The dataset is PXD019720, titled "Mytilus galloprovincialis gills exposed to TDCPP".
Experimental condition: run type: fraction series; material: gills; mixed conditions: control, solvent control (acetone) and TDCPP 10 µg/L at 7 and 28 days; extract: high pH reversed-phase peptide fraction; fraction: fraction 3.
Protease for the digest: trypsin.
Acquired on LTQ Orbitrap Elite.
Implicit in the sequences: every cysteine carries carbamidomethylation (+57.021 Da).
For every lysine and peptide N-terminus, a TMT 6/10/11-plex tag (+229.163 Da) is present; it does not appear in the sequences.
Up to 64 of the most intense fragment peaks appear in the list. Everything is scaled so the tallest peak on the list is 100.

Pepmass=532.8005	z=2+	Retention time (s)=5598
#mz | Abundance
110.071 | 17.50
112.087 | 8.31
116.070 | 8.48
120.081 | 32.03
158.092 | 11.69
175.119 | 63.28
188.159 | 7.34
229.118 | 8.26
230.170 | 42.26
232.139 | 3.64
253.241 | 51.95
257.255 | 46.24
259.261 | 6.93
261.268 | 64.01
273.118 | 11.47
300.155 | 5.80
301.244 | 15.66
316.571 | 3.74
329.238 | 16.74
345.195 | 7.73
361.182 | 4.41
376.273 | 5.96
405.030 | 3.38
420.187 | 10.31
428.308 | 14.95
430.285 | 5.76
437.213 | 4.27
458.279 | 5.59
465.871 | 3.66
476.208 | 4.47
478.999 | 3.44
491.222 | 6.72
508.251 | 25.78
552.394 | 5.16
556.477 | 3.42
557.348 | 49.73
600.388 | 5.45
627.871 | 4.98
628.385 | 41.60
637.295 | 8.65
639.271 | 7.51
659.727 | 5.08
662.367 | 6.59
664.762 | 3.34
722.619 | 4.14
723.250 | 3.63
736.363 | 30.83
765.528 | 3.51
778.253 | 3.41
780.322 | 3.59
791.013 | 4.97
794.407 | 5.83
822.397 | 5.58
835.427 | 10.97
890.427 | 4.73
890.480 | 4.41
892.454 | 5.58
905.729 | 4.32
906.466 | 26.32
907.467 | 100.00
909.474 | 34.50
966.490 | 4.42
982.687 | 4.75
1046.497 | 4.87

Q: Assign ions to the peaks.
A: y1 175.12 | y3 437.21 | y4 508.25 | y5 637.30 | y6 736.36 | b1 329.24 | b2 428.31 | b3 557.35 | b4 628.39 | b6 890.48 | y1-NH3 158.09 | y2-NH3 273.12 | y3-NH3 420.19 | y4-NH3 491.22 | a1 301.24 | a4 600.39 | int VEA 300.16 | Imm-R-NH3 112.09 | Imm-F 120.08 | cleaved tag 230.17

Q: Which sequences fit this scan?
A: VVEAFDR (secure, 98%)